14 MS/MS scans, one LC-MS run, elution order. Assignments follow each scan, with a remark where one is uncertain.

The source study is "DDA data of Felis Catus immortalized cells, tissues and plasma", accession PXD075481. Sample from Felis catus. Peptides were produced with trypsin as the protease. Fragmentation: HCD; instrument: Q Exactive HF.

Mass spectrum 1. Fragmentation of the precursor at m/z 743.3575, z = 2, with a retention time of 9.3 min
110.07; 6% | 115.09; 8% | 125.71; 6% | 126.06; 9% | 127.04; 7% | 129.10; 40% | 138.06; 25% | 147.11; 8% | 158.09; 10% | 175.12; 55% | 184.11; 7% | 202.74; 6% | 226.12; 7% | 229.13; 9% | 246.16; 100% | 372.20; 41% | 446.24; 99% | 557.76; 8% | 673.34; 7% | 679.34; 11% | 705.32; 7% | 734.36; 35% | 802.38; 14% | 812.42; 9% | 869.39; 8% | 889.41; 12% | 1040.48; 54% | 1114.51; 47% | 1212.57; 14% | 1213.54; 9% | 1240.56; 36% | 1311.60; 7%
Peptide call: AGSRPQSPSGDAEAR (99%)
PTMs: none
Formula: C58H96N22O24
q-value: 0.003
Source protein: BTB domain-containing protein (KBTBD11, A0ABI7VX12)
Protein's organism: Felis catus
Interpreted peaks: 175.12 [y1], 246.16 [y2], 446.24 [y4], 705.32 [y7], 802.38 [y8], 889.41 [y9], 1114.51 [y11], 557.76 [y11^2+], 372.20 [b4], 1040.48 [b11], 1240.56 [b13], 1311.60 [b14], 158.09 [y1-NH3], 229.13 [y2-NH3], 1212.57 [a13], 734.36 [precursor-H2O^2+], 226.12 [int. PQ]

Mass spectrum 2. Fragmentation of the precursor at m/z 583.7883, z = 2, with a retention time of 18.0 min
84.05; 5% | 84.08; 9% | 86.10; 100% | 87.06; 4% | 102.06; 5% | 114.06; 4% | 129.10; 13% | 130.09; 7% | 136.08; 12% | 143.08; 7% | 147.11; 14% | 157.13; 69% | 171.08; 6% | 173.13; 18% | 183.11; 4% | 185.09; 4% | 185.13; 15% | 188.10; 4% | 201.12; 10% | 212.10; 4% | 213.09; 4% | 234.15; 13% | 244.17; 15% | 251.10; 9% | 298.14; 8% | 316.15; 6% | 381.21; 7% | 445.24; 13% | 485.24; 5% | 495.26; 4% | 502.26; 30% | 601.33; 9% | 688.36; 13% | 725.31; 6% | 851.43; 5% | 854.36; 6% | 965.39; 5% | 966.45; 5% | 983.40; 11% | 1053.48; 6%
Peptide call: LSDYSVGPNSK (99%)
PTMs: none
Formula: C50H79N13O19
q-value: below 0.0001
Source protein: Ubiquitin-like protein 4A (SLC10A3, A0ABI7VT17)
Protein's organism: Felis catus
Interpreted peaks: 147.11 [y1], 234.15 [y2], 445.24 [y4], 502.26 [y5], 601.33 [y6], 688.36 [y7], 851.43 [y8], 966.45 [y9], 1053.48 [y10], 201.12 [b2], 316.15 [b3], 129.10 [y1-H2O], 130.09 [y1-NH3], 485.24 [y5-NH3], 183.11 [b2-H2O], 298.14 [b3-H2O], 173.13 [a2], 212.10 [int. PN], 251.10 [int. YS], 84.08 [imm K-NH3], 86.10 [imm L/I], 87.06 [imm N], 136.08 [imm Y]

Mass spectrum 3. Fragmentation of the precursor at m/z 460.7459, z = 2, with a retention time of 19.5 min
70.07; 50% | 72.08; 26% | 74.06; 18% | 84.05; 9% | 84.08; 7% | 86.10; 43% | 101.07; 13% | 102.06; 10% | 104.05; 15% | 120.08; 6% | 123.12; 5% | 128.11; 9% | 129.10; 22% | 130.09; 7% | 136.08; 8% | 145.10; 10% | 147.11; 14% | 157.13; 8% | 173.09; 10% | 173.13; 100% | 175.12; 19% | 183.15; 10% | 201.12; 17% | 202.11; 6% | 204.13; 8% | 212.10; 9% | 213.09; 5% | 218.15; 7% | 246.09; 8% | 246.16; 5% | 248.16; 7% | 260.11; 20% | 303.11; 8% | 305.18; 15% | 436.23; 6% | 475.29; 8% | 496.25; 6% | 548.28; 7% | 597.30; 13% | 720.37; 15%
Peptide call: TVNMGLTGK (99%)
PTMs: none
Formula: C38H69N11O13S
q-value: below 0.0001
Source protein: Acyl-CoA dehydrogenase family member 9 (ACAD9, A0ABI7WV24)
Protein's organism: Felis catus
Interpreted peaks: 147.11 [y1], 204.13 [y2], 305.18 [y3], 475.29 [y5], 720.37 [y7], 201.12 [b2], 129.10 [y1-H2O], 130.09 [y1-NH3], 74.06 [a1], 173.13 [a2], 246.09 [int. NM], 303.11 [int. NMG], 72.08 [imm V], 84.08 [imm K-NH3], 86.10 [imm L/I], 104.05 [imm M]

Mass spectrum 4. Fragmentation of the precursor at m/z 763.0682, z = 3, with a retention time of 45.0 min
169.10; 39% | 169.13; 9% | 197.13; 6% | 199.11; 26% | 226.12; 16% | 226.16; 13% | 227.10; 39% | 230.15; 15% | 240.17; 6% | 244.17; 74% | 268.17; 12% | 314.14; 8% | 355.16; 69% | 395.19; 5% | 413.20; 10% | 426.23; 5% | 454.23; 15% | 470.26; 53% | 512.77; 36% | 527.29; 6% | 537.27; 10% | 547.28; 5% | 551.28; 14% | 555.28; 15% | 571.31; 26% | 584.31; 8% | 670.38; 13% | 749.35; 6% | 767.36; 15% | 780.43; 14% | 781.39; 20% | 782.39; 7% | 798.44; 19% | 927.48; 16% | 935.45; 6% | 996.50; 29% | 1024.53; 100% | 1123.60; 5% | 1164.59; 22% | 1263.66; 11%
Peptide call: TKPQEPVSEPAVPEQVTPEPK (99%)
PTMs: none
Formula: C101H163N25O35
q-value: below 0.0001
Source protein: Rabphilin 3A (RPH3A, A0ABI7YCX7)
Protein's organism: Felis catus
Interpreted peaks: 244.17 [y2], 470.26 [y4], 571.31 [y5], 670.38 [y6], 798.44 [y7], 927.48 [y8], 1024.53 [y9], 512.77 [y9^2+], 1123.60 [y10], 230.15 [b2], 584.31 [b5], 780.43 [b7], 996.50 [b9], 547.28 [b10^2+], 1164.59 [b11], 1263.66 [b12], 226.16 [y2-H2O], 169.10 [int. PA], 169.13 [int. PV-CO], 197.13 [int. PV], 199.11 [int. TP], 226.12 [int. PQ], 227.10 [int. EP], 268.17 [int. PAV], 314.14 [int. SEP], 355.16 [int. PQE], 413.20 [int. EPVS], 454.23 [int. QEPV], 551.28 [int. PQEPV], 555.28 [int. PEQVT]

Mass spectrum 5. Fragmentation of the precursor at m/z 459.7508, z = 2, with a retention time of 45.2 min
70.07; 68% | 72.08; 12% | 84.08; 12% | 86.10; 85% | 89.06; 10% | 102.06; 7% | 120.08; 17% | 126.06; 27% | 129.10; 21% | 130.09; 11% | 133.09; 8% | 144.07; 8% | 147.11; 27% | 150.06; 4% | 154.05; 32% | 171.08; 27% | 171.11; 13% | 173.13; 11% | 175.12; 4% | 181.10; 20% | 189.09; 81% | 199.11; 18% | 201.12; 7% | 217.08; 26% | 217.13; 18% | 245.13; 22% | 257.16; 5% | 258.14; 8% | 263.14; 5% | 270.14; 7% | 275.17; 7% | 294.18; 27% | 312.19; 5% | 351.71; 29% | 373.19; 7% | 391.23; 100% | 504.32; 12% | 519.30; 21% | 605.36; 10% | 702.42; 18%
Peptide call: SEPTIPFK (99%)
PTMs: none
Formula: C43H67N9O13
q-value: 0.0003
Source protein: Glutamate--tRNA ligase (EPRS1, A0ABI7W2Q3)
Protein's organism: Felis catus
Interpreted peaks: 147.11 [y1], 294.18 [y2], 391.23 [y3], 504.32 [y4], 605.36 [y5], 702.42 [y6], 351.71 [y6^2+], 217.08 [b2], 129.10 [y1-H2O], 130.09 [y1-NH3], 189.09 [a2], 171.11 [int. PT-CO], 181.10 [int. PT-H2O], 199.11 [int. PT], 217.13 [int. PF-CO], 245.13 [int. PF], 312.19 [int. PTI], 70.07 [imm P], 84.08 [imm K-NH3], 86.10 [imm L/I], 102.06 [imm E], 120.08 [imm F]

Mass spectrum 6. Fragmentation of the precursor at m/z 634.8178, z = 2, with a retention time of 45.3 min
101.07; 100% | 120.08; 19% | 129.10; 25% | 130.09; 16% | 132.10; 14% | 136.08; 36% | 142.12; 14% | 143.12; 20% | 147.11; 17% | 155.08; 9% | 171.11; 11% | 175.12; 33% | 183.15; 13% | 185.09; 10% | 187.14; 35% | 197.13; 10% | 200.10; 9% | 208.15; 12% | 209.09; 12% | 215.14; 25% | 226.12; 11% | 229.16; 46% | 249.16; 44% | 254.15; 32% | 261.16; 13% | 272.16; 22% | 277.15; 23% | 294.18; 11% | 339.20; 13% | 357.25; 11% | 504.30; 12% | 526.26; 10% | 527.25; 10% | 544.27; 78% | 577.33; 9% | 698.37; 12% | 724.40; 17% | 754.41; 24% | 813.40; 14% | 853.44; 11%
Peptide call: LSNTEFTSTIR (90%)
PTMs: none
Formula: C54H89N15O20
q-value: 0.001
Interpreted peaks: 175.12 [y1], 577.33 [y5], 724.40 [y6], 853.44 [y7], 526.26 [y9-NH3^2+], 527.25 [b5-H2O], 120.08 [imm F]

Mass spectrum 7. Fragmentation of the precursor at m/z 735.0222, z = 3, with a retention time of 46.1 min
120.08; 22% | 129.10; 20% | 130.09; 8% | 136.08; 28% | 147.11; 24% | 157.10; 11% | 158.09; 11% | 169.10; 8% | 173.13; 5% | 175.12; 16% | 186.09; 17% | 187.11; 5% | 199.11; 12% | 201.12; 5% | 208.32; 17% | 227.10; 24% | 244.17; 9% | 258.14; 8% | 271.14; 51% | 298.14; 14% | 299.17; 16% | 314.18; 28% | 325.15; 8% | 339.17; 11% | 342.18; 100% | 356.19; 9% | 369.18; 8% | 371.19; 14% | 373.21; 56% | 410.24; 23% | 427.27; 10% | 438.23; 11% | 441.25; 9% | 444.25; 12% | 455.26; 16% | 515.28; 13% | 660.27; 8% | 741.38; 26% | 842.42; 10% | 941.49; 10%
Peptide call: YGSGEPSPASETVVTPEAAPEK (90%)
PTMs: none
Formula: C95H147N23O37
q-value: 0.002
Source protein: L1 cell adhesion molecule (L1CAM, A0ABI7VRW1)
Protein's organism: Felis catus
Interpreted peaks: 147.11 [y1], 373.21 [y3], 187.11 [y3^2+], 444.25 [y4], 515.28 [y5], 258.14 [y5^2+], 741.38 [y7], 371.19 [y7^2+], 842.42 [y8], 941.49 [y9], 129.10 [y1-H2O], 130.09 [y1-NH3], 660.27 [b7-H2O], 298.14 [int. PEA], 369.18 [int. PEAA], 136.08 [imm Y]

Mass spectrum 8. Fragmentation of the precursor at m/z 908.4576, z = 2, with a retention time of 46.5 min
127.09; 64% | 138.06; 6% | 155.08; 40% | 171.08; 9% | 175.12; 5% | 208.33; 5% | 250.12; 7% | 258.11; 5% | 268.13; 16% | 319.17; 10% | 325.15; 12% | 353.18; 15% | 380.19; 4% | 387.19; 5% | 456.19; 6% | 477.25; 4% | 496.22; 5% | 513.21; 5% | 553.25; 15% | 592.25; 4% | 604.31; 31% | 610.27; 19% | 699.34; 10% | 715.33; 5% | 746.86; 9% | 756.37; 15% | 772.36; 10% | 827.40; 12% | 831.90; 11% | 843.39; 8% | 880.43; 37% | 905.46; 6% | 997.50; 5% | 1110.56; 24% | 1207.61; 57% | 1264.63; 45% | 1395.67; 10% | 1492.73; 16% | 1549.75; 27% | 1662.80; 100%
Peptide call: (-17.03)-QLQESQTLGDTKVEEK (60%); or other (40%)
Interpreted peaks: 905.46 [y8], 353.18 [b3], 387.19 [y3-H2O]

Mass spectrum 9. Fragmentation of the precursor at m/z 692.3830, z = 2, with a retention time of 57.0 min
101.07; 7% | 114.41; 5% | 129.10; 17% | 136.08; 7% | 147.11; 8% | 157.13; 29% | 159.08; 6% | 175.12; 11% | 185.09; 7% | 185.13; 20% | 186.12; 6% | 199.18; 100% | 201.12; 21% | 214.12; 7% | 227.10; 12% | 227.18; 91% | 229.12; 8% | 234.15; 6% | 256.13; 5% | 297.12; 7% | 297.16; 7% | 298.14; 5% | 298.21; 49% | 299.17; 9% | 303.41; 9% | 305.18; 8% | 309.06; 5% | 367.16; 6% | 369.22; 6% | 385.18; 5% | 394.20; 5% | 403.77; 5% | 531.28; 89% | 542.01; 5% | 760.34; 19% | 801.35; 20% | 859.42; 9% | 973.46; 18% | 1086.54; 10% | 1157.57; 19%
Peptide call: IIAINVNDPEASK (99%)
PTMs: none
Formula: C60H102N16O21
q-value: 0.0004
Source protein: inorganic diphosphatase (PPA2, A0ABI7ZF46)
Protein's organism: Felis catus
Interpreted peaks: 147.11 [y1], 234.15 [y2], 305.18 [y3], 531.28 [y5], 760.34 [y7], 859.42 [y8], 973.46 [y9], 1086.54 [y10], 1157.57 [y11], 227.18 [b2], 298.21 [b3], 129.10 [y1-H2O], 199.18 [a2], 157.13 [int. IA-CO], 159.08 [int. AS], 185.13 [int. IA], 186.12 [int. NV-CO], 214.12 [int. NV], 227.10 [int. PE], 298.14 [int. PEA], 299.17 [int. AIN]

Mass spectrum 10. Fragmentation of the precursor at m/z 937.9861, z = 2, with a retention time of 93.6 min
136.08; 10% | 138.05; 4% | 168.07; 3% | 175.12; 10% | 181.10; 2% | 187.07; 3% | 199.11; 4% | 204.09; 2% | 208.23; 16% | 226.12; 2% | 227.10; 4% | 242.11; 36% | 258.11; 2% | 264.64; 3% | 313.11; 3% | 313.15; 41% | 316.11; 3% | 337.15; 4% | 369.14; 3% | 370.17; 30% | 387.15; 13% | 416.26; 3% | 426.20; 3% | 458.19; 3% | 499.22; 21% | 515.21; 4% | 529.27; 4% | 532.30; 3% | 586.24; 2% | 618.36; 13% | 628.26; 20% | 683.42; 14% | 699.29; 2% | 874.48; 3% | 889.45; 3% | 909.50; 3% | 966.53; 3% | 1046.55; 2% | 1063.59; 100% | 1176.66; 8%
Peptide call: (+42.01)-AQAGEEALPGPEPAVQIR (99%)
PTMs: acetylation on the N-terminus
Formula: C81H131N23O28
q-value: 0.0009
Source protein: La ribonucleoprotein 6, translational regulator (LARP6, A0ABI8A7D4)
Protein's organism: Felis catus
Interpreted peaks: 175.12 [y1], 416.26 [y3], 683.42 [y6], 966.53 [y9], 1063.59 [y10], 532.30 [y10^2+], 1176.66 [y11], 242.11 [b2], 313.15 [b3], 370.17 [b4], 499.22 [b5], 628.26 [b6], 699.29 [b7], 1046.55 [y10-NH3], 187.07 [int. GE], 199.11 [int. PE-CO], 227.10 [int. PE], 258.11 [int. AGE], 316.11 [int. GEE], 387.15 [int. AGEE]

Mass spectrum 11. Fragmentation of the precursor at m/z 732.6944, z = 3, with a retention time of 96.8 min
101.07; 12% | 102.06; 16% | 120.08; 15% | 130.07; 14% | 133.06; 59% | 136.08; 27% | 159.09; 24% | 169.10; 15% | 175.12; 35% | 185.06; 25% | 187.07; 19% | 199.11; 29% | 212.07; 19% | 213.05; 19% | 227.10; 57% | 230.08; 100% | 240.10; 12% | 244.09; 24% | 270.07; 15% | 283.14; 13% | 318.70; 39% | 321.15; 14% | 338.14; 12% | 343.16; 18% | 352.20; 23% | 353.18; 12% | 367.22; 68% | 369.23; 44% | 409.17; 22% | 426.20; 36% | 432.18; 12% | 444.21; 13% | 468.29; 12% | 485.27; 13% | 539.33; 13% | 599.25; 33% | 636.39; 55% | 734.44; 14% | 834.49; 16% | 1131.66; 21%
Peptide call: (-17.03)-QEPEPGPSMEPSLTPPAVPPR (90%)
PTMs: cyclisation to pyroglutamate on the N-terminus
Formula: C97H150N24O32S
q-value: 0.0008
Source protein: Microtubule associated protein 1A (MAP1A, A0ABI7Z5R3)
Protein's organism: Felis catus
Interpreted peaks: 175.12 [y1], 369.23 [y3], 468.29 [y4], 539.33 [y5], 636.39 [y6], 318.70 [y6^2+], 367.22 [y7^2+], 834.49 [y8], 1131.66 [y11], 338.14 [b3], 352.20 [y3-NH3], 599.25 [int. PGPSME], 101.07 [imm Q], 102.06 [imm E]

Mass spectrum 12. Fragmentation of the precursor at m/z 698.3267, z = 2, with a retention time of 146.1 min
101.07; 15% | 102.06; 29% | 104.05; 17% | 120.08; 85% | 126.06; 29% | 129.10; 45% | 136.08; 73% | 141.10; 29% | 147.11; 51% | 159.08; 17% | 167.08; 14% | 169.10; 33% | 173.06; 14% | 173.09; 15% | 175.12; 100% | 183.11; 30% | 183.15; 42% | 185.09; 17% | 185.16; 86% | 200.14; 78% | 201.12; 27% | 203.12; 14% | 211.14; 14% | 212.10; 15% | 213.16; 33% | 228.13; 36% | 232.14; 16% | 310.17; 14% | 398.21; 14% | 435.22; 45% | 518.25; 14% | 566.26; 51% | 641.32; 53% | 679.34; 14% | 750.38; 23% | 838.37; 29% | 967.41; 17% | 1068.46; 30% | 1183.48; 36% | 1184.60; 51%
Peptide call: VLDTENSFEEGR (99%)
PTMs: none
Formula: C58H90N16O24
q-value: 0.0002
Source protein: Microtubule actin crosslinking factor 1 (MACF1, A0ABI8AGN4)
Protein's organism: Felis catus
Interpreted peaks: 175.12 [y1], 232.14 [y2], 838.37 [y7], 967.41 [y8], 1068.46 [y9], 1183.48 [y10], 213.16 [b2], 310.17 [b3-H2O], 185.16 [a2], 102.06 [imm E], 120.08 [imm F]

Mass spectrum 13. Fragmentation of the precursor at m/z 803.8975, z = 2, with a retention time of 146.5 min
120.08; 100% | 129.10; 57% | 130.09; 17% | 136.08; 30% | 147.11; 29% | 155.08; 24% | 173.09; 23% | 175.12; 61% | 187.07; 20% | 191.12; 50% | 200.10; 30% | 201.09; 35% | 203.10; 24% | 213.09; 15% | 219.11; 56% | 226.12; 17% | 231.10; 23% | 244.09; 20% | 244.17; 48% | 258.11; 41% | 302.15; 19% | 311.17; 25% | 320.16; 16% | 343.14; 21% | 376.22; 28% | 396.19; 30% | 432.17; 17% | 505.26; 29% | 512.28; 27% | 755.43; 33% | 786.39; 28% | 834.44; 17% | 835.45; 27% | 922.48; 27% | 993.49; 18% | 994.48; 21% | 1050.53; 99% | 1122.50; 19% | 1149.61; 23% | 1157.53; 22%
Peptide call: AEGEAVGASGAAAAATFR (90%)
PTMs: none
Formula: C67H107N21O25
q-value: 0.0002
Source protein: Family with sequence similarity 177 member A1 (FAM177A1, A0ABI7X0W6)
Protein's organism: Felis catus
Interpreted peaks: 175.12 [y1], 835.45 [y9], 922.48 [y10], 1050.53 [y12], 1149.61 [y13], 201.09 [b2], 258.11 [b3], 173.09 [a2], 200.10 [int. GAA], 302.15 [int. ATF-H2O], 320.16 [int. ATF], 120.08 [imm F]

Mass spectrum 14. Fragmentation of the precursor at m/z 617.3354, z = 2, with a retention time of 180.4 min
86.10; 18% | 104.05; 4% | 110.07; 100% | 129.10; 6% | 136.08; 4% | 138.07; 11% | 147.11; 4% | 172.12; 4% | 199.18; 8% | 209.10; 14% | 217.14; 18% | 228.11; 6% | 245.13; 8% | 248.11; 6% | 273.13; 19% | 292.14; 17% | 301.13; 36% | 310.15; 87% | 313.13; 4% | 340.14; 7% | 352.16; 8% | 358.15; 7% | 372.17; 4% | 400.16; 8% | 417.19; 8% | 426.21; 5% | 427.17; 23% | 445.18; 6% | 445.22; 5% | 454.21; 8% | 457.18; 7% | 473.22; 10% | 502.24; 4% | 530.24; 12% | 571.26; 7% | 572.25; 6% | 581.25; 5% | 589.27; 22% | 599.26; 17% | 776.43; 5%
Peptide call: MLVNPANVTFK (90%)
PTMs: none
Formula: C56H92N14O15S
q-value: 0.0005
Source protein: Acyl-protein thioesterase 1 (PCBP3, A0ABI7Y4P1)
Protein's organism: Felis catus
Interpreted peaks: 147.11 [y1], 776.43 [y7], 245.13 [b2], 129.10 [y1-H2O], 217.14 [a2], 86.10 [imm L/I], 104.05 [imm M]